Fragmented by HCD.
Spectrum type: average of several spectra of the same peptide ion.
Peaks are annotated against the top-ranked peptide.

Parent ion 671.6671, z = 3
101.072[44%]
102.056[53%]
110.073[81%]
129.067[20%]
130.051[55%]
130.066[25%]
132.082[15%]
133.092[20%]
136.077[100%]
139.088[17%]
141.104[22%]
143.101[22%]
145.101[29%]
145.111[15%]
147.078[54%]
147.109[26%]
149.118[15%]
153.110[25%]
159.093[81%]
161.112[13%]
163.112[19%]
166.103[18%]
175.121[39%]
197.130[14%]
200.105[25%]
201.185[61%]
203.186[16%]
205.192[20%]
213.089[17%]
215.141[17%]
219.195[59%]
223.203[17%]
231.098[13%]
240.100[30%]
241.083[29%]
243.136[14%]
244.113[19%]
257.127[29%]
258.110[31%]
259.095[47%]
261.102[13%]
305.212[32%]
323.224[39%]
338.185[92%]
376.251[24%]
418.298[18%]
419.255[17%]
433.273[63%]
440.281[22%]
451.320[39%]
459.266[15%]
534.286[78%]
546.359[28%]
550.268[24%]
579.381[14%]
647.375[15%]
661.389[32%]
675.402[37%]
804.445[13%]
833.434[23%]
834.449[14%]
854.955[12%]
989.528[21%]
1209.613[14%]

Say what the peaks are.
y1 (147.078); b1 (433.273); b2 (546.359); b3 (675.402); b4 (804.445); b6 (989.528); b8 (1209.613); y1-18 (129.067); y1-17 (130.051); y2-18 (257.127); y2-17 (258.110); Imm-Q (101.072); Imm-E (102.056); Imm-Y (136.077); Imm-W (159.093); whole tag (305.212)

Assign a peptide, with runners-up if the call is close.
(+304.21)-QLEEQGYGWLTEQQ - 0.99

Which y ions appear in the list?
y1.